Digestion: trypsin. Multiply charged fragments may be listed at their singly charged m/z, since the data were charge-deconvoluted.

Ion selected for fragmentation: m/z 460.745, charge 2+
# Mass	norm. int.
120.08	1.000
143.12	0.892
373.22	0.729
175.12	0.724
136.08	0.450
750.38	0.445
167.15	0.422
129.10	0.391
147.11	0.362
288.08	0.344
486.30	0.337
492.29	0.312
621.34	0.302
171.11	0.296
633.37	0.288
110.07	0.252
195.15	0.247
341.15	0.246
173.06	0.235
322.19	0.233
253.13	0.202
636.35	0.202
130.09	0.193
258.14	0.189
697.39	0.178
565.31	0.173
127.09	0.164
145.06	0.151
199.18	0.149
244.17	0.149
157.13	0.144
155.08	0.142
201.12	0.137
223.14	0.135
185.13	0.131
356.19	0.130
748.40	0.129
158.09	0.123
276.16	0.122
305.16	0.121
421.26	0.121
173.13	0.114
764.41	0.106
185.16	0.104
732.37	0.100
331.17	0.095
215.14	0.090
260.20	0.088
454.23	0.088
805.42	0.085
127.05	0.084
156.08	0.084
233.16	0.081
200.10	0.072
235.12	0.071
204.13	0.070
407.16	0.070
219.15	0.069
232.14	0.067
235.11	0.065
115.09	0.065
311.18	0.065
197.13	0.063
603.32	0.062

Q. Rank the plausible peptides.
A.
1. GLEEAVFR (99%)

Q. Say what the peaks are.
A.
- Imm-F, 120.08
- a(2), 143.12
- y(1)-NH3, 158.09
- b(2), 171.11
- y(1), 175.12
- y(2)-NH3, 305.16
- y(2), 322.19
- y(3), 421.26
- y(4), 492.29
- y(5)-H2O, 603.32
- y(5), 621.34
- y(6)-H2O, 732.37
- y(6), 750.38

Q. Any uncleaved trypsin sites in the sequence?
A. None.

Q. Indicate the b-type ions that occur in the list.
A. b2.

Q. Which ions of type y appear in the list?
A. y1, y2, y3, y4, y5 and y6.

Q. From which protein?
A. T-complex protein 1 subunit theta (LOC118276309, A0A2H1VHH7, Spodoptera frugiperda), residues 24 to 31.